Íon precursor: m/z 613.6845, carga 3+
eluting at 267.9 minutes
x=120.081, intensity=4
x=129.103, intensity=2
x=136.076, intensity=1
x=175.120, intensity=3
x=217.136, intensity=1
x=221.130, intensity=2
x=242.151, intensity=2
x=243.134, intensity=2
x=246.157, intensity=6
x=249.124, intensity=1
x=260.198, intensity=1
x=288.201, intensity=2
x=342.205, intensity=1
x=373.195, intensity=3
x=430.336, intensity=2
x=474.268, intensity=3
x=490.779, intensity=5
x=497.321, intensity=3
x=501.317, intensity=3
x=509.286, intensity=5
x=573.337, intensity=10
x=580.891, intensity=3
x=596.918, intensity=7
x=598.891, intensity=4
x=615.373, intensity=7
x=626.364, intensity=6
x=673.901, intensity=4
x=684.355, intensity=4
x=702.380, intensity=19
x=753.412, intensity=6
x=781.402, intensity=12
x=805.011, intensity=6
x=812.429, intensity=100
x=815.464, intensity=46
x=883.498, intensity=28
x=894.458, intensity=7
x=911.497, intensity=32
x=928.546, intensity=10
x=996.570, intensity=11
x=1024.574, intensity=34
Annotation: [(175.120, "y1 +R"), (246.157, "y2 +A"), (474.268, "y4 +LD"), (573.337, "y5 +V"), (702.380, "y6 +E"), (815.464, "y7 +I"), (928.546, "y8 +I"), (497.321, "b4"), (626.364, "b5 +E"), (812.429, "b7 +AD"), (911.497, "b8 +V"), (1024.574, "b9 +I"), (883.498, "a8"), (242.151, "int. LQ"), (243.134, "int. IE"), (342.205, "int. IEV")]
Sequence: RVLQEADVIIEVLDAR (0.99)
PTMs: none
Theoretical neutral mass: 1838.0262 Da
Intensity explained: 74%
Bond coverage: 10 of 15
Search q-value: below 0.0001
Precursor neutral mass: 1838.032 Da

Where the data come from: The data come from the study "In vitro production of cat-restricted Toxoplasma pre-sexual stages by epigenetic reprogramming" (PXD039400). The study's record names Homo sapiens and Toxoplasma gondii RH. Sample details: strain: RH AP2XII-1 mAID / AP2XI-2 mAID; material: infected human foreskin fibroblast cells; genotype: AP2XII-1 and AP2XI-2 conditional double knockdown (auxin-inducible degron); treatment: indole-3-acetic acid (AP2 depletion); time: 48 h; medium: DMEM with 10% fetal bovine serum. Enzymatic digestion was performed using trypsin. Measured on Q Exactive HF.